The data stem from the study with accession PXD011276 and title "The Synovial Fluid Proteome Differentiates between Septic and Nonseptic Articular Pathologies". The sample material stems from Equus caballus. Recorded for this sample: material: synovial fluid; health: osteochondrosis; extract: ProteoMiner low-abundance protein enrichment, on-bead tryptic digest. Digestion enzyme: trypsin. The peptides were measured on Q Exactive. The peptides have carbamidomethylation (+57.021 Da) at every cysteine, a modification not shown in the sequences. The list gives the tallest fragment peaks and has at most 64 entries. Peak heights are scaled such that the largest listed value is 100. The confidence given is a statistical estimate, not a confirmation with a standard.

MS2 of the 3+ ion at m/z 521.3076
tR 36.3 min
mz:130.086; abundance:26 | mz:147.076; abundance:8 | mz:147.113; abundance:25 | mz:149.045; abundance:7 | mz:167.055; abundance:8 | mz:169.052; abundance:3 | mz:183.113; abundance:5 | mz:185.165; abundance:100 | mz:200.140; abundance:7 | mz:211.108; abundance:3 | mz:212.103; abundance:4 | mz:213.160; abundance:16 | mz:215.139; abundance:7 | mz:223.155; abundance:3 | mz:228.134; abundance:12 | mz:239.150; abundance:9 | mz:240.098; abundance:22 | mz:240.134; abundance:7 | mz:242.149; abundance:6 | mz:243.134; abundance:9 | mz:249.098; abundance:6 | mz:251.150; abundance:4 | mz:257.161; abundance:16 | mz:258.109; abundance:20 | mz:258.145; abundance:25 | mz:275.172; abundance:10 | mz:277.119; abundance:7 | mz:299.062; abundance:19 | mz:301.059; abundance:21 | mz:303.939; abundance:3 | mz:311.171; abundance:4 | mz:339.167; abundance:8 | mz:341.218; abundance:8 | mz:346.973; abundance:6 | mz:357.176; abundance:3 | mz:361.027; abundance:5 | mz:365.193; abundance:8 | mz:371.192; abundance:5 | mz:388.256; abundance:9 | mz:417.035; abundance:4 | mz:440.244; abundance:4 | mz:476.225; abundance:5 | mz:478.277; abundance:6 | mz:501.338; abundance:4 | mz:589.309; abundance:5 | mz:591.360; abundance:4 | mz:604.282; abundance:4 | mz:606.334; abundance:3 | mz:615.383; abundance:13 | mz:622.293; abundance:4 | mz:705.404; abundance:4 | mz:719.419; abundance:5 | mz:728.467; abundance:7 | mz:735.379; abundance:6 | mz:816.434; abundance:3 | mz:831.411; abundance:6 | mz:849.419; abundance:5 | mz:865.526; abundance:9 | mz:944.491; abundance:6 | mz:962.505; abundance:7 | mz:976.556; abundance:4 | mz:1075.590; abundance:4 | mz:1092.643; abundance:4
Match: VIEQVQHINLLQK
Est. probability: 99%
Modified residues: none
Precursor error: +1.4 ppm
Matched intensity: 66%
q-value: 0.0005
From protein: Fibrinogen alpha chain (FGA, A0A3Q2HTG2)
Protein positions: 142-154
Taxon: Equus caballus
Neutral mass: 1560.901 Da
Order taken from the database: V1-I2, E3-Q4, V5-Q6
Matched peaks:
mz:130.086; abundance:26; ion:y1-17 | mz:147.076; abundance:8; ion:unknown | mz:147.113; abundance:25; ion:y1 | mz:149.045; abundance:7; ion:unknown | mz:167.055; abundance:8; ion:unknown | mz:169.052; abundance:3; ion:unknown | mz:183.113; abundance:5; ion:unknown | mz:185.165; abundance:100; ion:a2 | mz:200.140; abundance:7; ion:int(QV-28) | mz:211.108; abundance:3; ion:unknown | mz:212.103; abundance:4; ion:unknown | mz:213.160; abundance:16; ion:b2 | mz:215.139; abundance:7; ion:int(IE-28) | mz:223.155; abundance:3; ion:int(HI-28) | mz:228.134; abundance:12; ion:int(QV) | mz:239.150; abundance:9; ion:unknown | mz:240.098; abundance:22; ion:int(EQ-18) | mz:240.134; abundance:7; ion:unknown | mz:242.149; abundance:6; ion:int(LQ) | mz:243.134; abundance:9; ion:int(IE) | mz:249.098; abundance:6; ion:unknown | mz:251.150; abundance:4; ion:int(HI) | mz:257.161; abundance:16; ion:y2-18 | mz:258.109; abundance:20; ion:int(EQ) | mz:258.145; abundance:25; ion:y2-17 | mz:275.172; abundance:10; ion:y2 | mz:277.119; abundance:7; ion:unknown | mz:299.062; abundance:19; ion:unknown | mz:301.059; abundance:21; ion:unknown | mz:303.939; abundance:3; ion:unknown | mz:311.171; abundance:4; ion:unknown | mz:339.167; abundance:8; ion:int(EQV-18) | mz:341.218; abundance:8; ion:int(INL) | mz:346.973; abundance:6; ion:unknown | mz:357.176; abundance:3; ion:int(EQV) | mz:361.027; abundance:5; ion:unknown | mz:365.193; abundance:8; ion:int(VQH) | mz:371.192; abundance:5; ion:int(IEQ) | mz:388.256; abundance:9; ion:y3 | mz:417.035; abundance:4; ion:unknown | mz:440.244; abundance:4; ion:unknown | mz:476.225; abundance:5; ion:unknown | mz:478.277; abundance:6; ion:int(VQHI) | mz:501.338; abundance:4; ion:y4 | mz:589.309; abundance:5; ion:unknown | mz:591.360; abundance:4; ion:unknown | mz:604.282; abundance:4; ion:unknown | mz:606.334; abundance:3; ion:unknown | mz:615.383; abundance:13; ion:y5 | mz:622.293; abundance:4; ion:unknown | mz:705.404; abundance:4; ion:unknown | mz:719.419; abundance:5; ion:unknown | mz:728.467; abundance:7; ion:y6 | mz:735.379; abundance:6; ion:unknown | mz:816.434; abundance:3; ion:b7-18 | mz:831.411; abundance:6; ion:unknown | mz:849.419; abundance:5; ion:unknown | mz:865.526; abundance:9; ion:y7 | mz:944.491; abundance:6; ion:unknown | mz:962.505; abundance:7; ion:unknown | mz:976.556; abundance:4; ion:y8-17 | mz:1075.590; abundance:4; ion:unknown | mz:1092.643; abundance:4; ion:y9